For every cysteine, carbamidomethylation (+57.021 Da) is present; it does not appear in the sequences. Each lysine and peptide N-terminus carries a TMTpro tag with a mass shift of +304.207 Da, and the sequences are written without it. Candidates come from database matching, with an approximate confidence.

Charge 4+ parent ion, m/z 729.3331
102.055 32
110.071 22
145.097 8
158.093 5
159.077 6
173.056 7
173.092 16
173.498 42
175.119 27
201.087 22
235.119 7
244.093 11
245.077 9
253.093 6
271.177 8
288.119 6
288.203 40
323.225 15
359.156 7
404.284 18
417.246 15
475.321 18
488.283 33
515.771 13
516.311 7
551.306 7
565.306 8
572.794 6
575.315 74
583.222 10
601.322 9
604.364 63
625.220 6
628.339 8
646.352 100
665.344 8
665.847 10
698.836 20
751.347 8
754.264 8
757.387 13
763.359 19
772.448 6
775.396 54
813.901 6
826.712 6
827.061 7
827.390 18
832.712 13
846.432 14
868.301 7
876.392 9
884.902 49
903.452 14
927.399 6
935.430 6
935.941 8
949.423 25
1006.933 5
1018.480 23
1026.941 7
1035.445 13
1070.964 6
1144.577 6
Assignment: VAEPAENEHDEQDENGAEASAELR
Confidence in the match: 99%
PTMs: only the fixed ones; Elemental formula: C112[13C]7H185N33[15N]2O50; Calculated mass: 2913.3185 Da; Source protein: Moesin (Msn, P26041); Peptide ends: one end was not made by the enzyme
Peaks accounted for:
  175.119 y1
  288.203 y2
  417.246 y3
  488.283 y4
  575.315 y5
  646.352 y6
  775.396 y7
  846.432 y8
  903.452 y9
  404.284 b1
  475.321 b2
  604.364 b3
  772.448 b5
  1144.577 b8
  698.836 b10^2
  763.359 b11^2
  827.390 b12^2
  884.902 b13^2
  949.423 b14^2
  158.093 y1-NH3
  271.177 y2-NH3
  628.339 y6-H2O
  757.387 y7-H2O
  876.392 b13-NH3^2
  159.077 internal-AS
  173.092 internal-AE-CO
  201.087 internal-AE
  244.093 internal-EN
  245.077 internal-DE
  253.093 internal-HD
  288.119 internal-EAS
  359.156 internal-AEAS
  102.055 immonium E
  110.071 immonium H

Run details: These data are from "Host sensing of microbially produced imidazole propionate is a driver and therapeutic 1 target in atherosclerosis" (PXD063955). Taxon: Mus musculus. Proteins were proteolysed with trypsin. MS/MS on Orbitrap Fusion, fragmentation by HCD.